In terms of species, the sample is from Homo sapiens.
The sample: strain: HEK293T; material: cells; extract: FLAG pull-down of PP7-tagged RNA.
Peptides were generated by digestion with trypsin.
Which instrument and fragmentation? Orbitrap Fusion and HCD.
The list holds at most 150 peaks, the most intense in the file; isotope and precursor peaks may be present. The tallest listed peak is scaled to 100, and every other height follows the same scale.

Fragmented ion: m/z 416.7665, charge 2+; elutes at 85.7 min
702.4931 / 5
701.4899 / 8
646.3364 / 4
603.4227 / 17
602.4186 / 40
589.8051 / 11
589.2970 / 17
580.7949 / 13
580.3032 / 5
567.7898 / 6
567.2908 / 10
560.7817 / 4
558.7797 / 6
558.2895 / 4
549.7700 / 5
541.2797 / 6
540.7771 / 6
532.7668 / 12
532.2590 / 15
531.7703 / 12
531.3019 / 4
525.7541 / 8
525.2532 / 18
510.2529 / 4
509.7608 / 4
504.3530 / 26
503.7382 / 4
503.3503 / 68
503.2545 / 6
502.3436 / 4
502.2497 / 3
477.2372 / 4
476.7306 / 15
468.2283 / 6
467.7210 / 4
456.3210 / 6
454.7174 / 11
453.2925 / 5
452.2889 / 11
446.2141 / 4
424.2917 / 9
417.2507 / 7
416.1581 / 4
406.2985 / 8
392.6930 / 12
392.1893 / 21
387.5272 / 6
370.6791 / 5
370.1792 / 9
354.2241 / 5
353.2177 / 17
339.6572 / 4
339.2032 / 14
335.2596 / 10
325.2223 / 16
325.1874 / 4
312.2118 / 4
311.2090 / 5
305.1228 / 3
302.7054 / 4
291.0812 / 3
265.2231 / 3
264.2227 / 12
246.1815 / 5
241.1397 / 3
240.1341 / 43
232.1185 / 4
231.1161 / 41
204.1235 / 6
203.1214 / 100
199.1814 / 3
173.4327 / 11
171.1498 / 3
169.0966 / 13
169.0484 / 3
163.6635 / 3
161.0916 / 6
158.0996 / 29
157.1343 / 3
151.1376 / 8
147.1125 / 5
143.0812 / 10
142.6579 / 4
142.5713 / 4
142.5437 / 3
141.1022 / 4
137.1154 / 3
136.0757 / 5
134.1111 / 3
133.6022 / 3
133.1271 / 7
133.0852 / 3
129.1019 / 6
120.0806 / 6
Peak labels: [(151.1376, "y1"), (264.2227, "y2"), (335.2596, "y3"), (406.2985, "y4"), (503.3503, "y5"), (602.4186, "y6"), (701.4899, "y7"), (231.1161, "b2"), (133.1271, "y1-H2O"), (134.1111, "y1-NH3"), (203.1214, "a2"), (240.1341, "int(PAA)"), (339.2032, "int(VPAA)"), (353.2177, "int(PAAL)"), (204.1235, "a2 isotope"), (232.1185, "b2 isotope"), (241.1397, "int(PAA) isotope"), (265.2231, "y2 isotope"), (354.2241, "int(PAAL) isotope"), (504.3530, "y5 isotope"), (603.4227, "y6 isotope"), (702.4931, "y7 isotope")]
What it could be:
- MVVPAALK(+4.03): very high, 99%
Mods: a SILAC label on K8
Chemical formula: C38H65[2H]4N9O9S
Calculated monoisotopic mass: 831.5190 Da
Precursor error: -0.7 ppm
Intensity explained: 47%
Backbone bonds with an ion: 7 of 7
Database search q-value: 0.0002